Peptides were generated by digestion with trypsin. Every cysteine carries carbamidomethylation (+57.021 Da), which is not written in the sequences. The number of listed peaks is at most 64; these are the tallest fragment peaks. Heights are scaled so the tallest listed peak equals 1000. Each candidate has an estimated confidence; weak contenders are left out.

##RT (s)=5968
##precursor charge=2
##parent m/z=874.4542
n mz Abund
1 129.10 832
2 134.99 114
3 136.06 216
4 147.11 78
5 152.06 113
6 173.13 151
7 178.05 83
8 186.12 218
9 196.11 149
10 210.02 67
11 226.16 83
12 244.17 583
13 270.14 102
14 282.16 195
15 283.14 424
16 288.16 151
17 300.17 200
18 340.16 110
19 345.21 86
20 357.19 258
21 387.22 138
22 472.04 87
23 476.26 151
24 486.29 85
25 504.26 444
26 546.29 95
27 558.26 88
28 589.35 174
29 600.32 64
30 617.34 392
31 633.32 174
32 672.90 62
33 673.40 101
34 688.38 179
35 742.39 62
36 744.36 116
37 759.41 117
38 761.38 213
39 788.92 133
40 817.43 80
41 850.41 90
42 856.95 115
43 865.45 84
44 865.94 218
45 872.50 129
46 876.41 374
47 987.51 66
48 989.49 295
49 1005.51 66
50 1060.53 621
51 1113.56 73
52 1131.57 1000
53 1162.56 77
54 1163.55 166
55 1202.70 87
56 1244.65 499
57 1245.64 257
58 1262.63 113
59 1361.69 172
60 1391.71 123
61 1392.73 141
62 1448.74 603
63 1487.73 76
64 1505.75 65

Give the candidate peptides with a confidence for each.
NGKGFIAALDQSGGSTPK (confidence 99%)

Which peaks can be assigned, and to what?
| m/z | ion |
|---|---|
| 129.10 | y1-H2O |
| 147.11 | y1 |
| 186.12 | int. GK |
| 226.16 | y2-H2O |
| 244.17 | y2 |
| 282.16 | b3-H2O |
| 283.14 | b3-NH3 |
| 300.17 | b3 |
| 340.16 | b4-NH3 |
| 345.21 | y3 |
| 357.19 | b4 |
| 476.26 | a5 |
| 504.26 | b5 |
| 546.29 | y6 |
| 589.35 | a6 |
| 600.32 | b6-NH3 |
| 617.34 | b6 |
| 633.32 | y7 |
| 688.38 | b7 |
| 742.39 | b8-NH3 |
| 759.41 | b8 |
| 761.38 | y8 |
| 788.92 | y16(2+) |
| 817.43 | y17(2+) |
| 865.45 | prec-H2O(2+) |
| 865.94 | prec-NH3(2+) |
| 872.50 | b9 |
| 876.41 | y9 |
| 989.49 | y10 |
| 1060.53 | y11 |
| 1113.56 | y12-H2O |
| 1131.57 | y12 |
| 1244.65 | y13 |
| 1391.71 | y14 |
| 1392.73 | y14 13C |
| 1448.74 | y15 |
| 1487.73 | b16-NH3 |